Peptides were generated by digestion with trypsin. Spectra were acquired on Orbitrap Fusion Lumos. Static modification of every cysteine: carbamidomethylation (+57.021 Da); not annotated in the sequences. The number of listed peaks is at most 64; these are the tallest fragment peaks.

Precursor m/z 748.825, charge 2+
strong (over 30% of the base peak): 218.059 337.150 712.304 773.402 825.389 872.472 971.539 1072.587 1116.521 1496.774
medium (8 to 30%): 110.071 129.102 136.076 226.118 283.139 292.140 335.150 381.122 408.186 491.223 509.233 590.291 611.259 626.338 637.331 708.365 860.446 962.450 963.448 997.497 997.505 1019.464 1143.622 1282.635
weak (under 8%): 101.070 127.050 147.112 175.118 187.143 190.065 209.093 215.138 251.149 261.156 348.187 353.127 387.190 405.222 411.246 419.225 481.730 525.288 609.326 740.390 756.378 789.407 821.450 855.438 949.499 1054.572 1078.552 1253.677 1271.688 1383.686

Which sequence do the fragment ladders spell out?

With a charge of 2+, the precursor at m/z 748.825 amounts to 1495.635 Da as a neutral molecule.

y-ion ladder, read starting at the C-terminus, from H2O plus a proton (19.018):
y1 175.118: +156.100 = R
y2 335.150: +160.032 = C(+57.02)
y4 611.259: +276.109 = a mass that would fit E + F
y5 712.304: +101.045 = T
y6 825.389: +113.085 = L/I
y7 962.450: +137.061 = H
y8 1019.464: +57.014 = G
y9 1116.521: +97.057 = P
Delta (MH+ - last y): 380.12 = a gap, left open

Reading the b ions from the N-terminus, with a proton (1.007) as the start:
b2 218.059: +217.052 = a mass that would fit C(+57.02) + G
b3 381.122: +163.063 = Y

The steps fix <217.052>YPGHLT<276.109>CR, where a mass stands for residues that they leave open. Each L may be isoleucine.

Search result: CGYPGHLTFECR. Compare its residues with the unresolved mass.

C(cam)G weighs 217.052, for the gap of 217.052.
FE weighs 276.111, for the gap of 276.109.
Its calculated mass is 1495.634 Da, and the precursor gives 1495.635.

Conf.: 99%
What each peak is: {"y1": 175.118, "y2": 335.150, "y4": 611.259, "y5": 712.304, "y6": 825.389, "y7": 962.450, "y7++": 481.730, "y8": 1019.464, "y9": 1116.521, "b2": 218.059, "b3": 381.122, "a2": 190.065, "a3": 353.127, "internal-PGH": 292.140, "internal-PGHL": 405.222, "immonium H": 110.071, "immonium Y": 136.076, "y7 M+1": 963.448}